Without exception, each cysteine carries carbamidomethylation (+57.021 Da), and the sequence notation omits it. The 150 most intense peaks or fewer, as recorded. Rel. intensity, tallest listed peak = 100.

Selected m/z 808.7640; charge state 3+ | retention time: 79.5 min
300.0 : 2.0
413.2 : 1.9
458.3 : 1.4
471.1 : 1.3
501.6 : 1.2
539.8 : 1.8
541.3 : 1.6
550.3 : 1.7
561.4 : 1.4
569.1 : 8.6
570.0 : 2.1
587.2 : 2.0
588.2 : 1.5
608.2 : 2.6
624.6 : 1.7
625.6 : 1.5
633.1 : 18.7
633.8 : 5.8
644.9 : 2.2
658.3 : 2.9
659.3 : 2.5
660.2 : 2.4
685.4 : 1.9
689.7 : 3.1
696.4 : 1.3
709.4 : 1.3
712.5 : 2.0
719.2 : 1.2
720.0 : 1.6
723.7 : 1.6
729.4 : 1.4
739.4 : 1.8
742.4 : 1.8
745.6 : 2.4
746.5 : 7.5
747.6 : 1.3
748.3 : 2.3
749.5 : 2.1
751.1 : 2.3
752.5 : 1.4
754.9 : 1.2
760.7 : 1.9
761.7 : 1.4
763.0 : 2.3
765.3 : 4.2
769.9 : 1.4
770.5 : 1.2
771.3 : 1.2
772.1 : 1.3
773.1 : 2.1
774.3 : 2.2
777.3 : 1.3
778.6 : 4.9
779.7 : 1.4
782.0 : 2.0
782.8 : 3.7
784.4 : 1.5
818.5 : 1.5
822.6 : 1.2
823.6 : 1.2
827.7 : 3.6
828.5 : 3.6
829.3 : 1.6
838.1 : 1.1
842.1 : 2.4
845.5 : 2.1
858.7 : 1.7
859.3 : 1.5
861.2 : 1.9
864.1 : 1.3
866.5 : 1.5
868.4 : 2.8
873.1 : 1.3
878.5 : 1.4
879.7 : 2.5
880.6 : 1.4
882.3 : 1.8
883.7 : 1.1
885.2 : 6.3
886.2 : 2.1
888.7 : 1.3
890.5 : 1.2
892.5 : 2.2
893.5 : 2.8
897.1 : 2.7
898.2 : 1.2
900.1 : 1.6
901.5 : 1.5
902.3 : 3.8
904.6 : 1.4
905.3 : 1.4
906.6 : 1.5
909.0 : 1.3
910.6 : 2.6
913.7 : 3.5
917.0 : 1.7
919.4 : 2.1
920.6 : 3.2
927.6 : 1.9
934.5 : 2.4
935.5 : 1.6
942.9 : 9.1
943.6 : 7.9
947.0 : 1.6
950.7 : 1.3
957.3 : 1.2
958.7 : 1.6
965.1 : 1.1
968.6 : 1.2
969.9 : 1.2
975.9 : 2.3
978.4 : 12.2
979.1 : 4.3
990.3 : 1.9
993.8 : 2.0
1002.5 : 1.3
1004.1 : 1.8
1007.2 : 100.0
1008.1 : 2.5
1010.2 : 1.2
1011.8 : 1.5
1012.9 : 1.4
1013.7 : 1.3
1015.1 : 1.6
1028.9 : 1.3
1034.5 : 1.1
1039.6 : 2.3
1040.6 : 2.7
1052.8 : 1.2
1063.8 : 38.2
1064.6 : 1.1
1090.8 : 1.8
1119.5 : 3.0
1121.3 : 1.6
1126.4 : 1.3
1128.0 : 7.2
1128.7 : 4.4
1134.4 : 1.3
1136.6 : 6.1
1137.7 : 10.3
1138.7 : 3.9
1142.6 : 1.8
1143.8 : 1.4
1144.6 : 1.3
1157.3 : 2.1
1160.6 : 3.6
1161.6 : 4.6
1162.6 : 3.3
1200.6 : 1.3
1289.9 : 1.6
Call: GLELGADDYLIKPFSFAELVAR (very high, 99%)
Modified residues: none
Molecular formula: C113H174N26O33
Precursor mass error: -1.4 ppm
Cleavages seen: 13 of 21
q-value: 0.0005
Residues the ladder does not order: G1-E3, L4-G5, S15-F16, E18-L19, V20-R22
Fragment assignments: y5 at 587.2, y6 at 658.3, y8 at 892.5, y9 at 1039.6, y10 at 1136.6, y10++ at 569.1, y11++ at 633.1, y14++ at 827.7, y15++ at 885.2, y16++ at 942.9, y17++ at 978.4, b3 at 300.0, b9 at 934.5, b11 at 1160.6, b12++ at 644.9, b17++ at 919.4, b19++ at 1040.6, b9 isotope at 935.5

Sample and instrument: Proteins were digested with trypsin. Expect fragment mass errors of up to 0.5 m/z.